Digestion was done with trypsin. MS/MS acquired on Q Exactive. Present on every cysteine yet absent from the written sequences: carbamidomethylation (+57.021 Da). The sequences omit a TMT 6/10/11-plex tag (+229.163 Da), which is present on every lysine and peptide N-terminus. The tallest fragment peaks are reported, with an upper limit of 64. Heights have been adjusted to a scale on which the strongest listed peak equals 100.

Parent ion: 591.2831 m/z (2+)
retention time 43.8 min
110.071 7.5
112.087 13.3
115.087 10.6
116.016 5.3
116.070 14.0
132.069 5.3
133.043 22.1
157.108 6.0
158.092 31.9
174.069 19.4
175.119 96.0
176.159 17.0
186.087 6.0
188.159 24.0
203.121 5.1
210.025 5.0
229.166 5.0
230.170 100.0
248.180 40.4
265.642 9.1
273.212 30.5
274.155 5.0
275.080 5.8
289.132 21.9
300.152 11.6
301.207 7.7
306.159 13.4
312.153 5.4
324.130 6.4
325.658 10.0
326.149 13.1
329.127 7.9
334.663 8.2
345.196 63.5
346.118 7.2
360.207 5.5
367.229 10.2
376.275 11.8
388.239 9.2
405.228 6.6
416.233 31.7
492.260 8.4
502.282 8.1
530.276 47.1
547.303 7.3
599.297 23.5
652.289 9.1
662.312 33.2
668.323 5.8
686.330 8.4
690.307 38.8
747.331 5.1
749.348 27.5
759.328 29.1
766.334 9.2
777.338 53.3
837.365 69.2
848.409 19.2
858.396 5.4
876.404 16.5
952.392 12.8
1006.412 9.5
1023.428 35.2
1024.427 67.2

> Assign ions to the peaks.
230.170 = whole tag, 175.119 = y1, 837.365 = y7, 345.196 = b1, 777.338 = b5, 530.276 = b3, 690.307 = b4, 662.312 = a4, 158.092 = y1-NH3, 416.233 = b2, 759.328 = b5-H2O, 749.348 = a5, 133.043 = immonium C(cam), 289.132 = y2-NH3, 848.409 = a6, 876.404 = b6, 306.159 = y2, 112.087 = immonium R-NH3, 388.239 = a2, 766.334 = y6, 652.289 = y5, 492.260 = y4, 502.282 = a3, 346.118 = int ANC, 405.228 = y3, 186.087 = int AN, 157.108 = y1-H2O, 275.080 = int NC, 858.396 = b6-H2O

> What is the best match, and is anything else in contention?
DANCSVMR (confidence 0.99)

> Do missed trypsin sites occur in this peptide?
No missed cleavages.

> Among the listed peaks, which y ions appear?
y1, y2, y3, y4, y5, y6 and y7.